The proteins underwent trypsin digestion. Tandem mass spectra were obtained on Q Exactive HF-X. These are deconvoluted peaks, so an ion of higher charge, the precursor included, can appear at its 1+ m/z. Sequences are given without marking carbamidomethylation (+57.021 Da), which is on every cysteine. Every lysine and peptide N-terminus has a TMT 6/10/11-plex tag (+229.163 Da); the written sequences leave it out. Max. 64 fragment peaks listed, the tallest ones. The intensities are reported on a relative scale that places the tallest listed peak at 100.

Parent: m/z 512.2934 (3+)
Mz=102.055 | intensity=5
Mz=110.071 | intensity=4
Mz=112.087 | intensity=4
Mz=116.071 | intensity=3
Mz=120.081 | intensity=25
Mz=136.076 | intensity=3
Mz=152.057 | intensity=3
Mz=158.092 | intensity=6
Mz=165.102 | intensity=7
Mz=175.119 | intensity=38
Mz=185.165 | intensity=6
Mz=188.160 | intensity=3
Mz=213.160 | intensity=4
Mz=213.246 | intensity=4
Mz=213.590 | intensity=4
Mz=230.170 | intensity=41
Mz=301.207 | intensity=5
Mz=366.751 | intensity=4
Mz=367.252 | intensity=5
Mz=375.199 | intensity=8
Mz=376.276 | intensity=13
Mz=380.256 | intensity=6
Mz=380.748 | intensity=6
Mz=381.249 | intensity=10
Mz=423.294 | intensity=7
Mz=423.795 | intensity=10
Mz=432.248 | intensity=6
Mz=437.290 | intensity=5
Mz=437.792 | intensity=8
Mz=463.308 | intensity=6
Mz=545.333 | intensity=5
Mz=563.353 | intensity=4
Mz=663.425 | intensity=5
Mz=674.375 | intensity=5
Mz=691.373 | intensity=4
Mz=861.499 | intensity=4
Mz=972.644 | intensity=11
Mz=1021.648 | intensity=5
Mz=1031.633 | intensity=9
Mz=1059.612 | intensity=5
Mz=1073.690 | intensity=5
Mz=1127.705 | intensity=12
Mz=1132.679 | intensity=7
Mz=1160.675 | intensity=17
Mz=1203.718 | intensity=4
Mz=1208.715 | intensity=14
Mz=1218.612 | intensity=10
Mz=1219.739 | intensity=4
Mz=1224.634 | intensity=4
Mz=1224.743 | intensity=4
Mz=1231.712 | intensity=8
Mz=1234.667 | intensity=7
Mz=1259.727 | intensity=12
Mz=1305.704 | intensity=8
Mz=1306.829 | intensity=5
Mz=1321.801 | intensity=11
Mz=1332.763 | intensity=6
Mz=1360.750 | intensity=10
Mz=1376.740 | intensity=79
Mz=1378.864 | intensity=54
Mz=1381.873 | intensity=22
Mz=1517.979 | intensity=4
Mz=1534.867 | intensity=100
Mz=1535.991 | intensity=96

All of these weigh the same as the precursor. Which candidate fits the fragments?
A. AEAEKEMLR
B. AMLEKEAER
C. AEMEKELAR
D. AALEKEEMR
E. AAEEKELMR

B: AMLEKEAER. Tally of matched b and y ions: 4 for A, 12 for B, 4 for C, 4 for D and 4 for E.

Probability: 0.99
Identified fragments:
mz,ion
1534.867,precursor
230.170,tag ion
175.119,y(1)
1160.675,b(6)
1360.750,b(8)
1031.633,b(5)
1231.712,b(7)
375.199,y(3)
1132.679,a(6)
1234.667,y(8)
1332.763,a(8)
432.248,b(2)
158.092,y(1)-NH3
674.375,b(4)
301.207,b(1)
545.333,b(3)
102.055,E immonium
1203.718,a(7)
861.499,y(5)
112.087,R-NH3 immonium